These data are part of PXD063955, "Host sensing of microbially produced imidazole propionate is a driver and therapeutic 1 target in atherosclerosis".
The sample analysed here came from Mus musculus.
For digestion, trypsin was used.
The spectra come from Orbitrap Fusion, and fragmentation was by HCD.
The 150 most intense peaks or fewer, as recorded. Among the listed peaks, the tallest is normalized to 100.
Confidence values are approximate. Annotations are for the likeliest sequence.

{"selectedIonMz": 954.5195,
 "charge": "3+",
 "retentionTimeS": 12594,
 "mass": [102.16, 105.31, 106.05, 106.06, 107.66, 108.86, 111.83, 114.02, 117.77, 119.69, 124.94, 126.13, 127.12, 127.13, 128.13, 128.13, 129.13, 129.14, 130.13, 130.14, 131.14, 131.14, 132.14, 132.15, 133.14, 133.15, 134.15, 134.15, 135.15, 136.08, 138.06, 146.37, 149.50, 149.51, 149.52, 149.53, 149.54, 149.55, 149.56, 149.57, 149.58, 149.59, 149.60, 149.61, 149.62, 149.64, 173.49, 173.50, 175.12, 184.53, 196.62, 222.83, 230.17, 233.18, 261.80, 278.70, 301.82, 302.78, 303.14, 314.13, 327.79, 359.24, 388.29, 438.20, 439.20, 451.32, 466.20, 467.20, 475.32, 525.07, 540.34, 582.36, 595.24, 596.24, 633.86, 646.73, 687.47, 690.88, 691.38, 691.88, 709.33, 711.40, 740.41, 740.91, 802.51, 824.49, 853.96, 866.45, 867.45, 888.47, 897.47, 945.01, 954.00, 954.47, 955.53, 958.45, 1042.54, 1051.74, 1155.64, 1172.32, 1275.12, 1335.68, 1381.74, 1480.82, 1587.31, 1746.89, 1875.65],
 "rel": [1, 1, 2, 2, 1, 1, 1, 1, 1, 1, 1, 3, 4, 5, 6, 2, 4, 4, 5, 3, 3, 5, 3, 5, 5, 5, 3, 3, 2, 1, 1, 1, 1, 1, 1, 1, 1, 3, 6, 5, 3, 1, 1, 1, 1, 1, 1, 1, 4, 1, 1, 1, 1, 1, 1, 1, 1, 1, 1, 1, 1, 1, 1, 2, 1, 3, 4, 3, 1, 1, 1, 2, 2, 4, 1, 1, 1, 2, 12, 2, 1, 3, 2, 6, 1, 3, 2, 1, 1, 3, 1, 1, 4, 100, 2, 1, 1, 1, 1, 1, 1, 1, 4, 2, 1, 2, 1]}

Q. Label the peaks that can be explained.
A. y1 +K(tmtpro) = 451.32, y2 +M = 582.36, y3 +E = 711.40, y4 +L = 824.49, y7 +SIM = 1155.64, b6(2+) = 633.86, b7 +D = 1381.74, b7(2+) = 691.38, b8 +V = 1480.82, b8(2+) = 740.91, b10(2+) +PE = 853.96, b11(2+) +S = 897.47, b11-18(2+) = 888.47, b12-18(2+) = 945.01, int(PES) = 314.13, reporter ion = 126.13, reporter ion = 127.12, reporter ion = 127.13, reporter ion = 128.13, reporter ion = 128.13, reporter ion = 129.13, reporter ion = 129.14, reporter ion = 130.13, reporter ion = 130.14, reporter ion = 131.14, reporter ion = 131.14, reporter ion = 132.14, reporter ion = 132.15, reporter ion = 133.14, reporter ion = 133.15, reporter ion = 134.15, reporter ion = 134.15, reporter ion = 135.15, b7(2+) 13C = 691.88

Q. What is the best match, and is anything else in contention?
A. (tmtpro)-K(tmtpro)EVEGDDVPESIMLEMK(tmtpro)
Probability: 0.99

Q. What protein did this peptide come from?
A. Heterogeneous nuclear ribonucleoprotein U-like protein 2 (Hnrnpul2, Q00PI9), residues 575 to 591.